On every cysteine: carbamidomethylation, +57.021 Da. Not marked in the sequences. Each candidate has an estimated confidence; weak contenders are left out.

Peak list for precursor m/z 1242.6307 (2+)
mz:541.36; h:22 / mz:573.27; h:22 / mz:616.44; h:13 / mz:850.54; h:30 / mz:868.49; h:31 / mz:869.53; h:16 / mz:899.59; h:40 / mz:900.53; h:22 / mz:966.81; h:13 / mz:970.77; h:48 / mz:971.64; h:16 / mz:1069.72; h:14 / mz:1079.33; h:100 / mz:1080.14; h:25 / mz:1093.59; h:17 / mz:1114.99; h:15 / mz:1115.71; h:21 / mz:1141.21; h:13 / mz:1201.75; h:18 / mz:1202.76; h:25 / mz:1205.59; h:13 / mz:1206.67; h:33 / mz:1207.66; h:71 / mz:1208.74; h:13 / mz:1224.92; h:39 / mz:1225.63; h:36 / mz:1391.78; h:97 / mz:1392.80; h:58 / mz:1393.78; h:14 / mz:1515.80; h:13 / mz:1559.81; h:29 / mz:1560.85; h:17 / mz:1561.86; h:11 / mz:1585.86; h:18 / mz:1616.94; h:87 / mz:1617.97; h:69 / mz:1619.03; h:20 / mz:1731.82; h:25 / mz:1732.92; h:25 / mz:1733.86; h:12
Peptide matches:
  QGAAPQAEN[+0.9840]GPAPGPAVAPSVATEAPK - 85%
Modifications: deamidation on N9; Explained intensity: 61%; From protein: Spliceosome associated factor 3, U4/U6 recycling protein (Sart3, Q9JLI8); Neutral mass: 2483.247 Da
Fragment ions:
616.44 → y6+
850.54 → b9-H2O+
868.49 → b9+
869.53 → b9+ 13C
899.59 → y9+
900.53 → y9+ 13C
966.81 → y21++
970.77 → y10+
971.64 → y10+ 13C
1069.72 → y11+
1079.33 → y23++
1093.59 → b12+
1141.21 → y25-H2O++
1391.78 → y15+
1392.80 → y15+ 13C
1559.81 → y17+
1560.85 → y17+ 13C
1585.86 → b18+
1616.94 → y18+
1617.97 → y18+ 13C

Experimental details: The sample originates from Mus musculus. Conditions of this sample: run type: fraction series; material: brain; extract: whole proteome, in-gel tryptic digest; fraction: 4. Protein cleavage by trypsin. Setup: LTQ Orbitrap, CID. The fragment scans are low resolution (about ±0.5 m/z).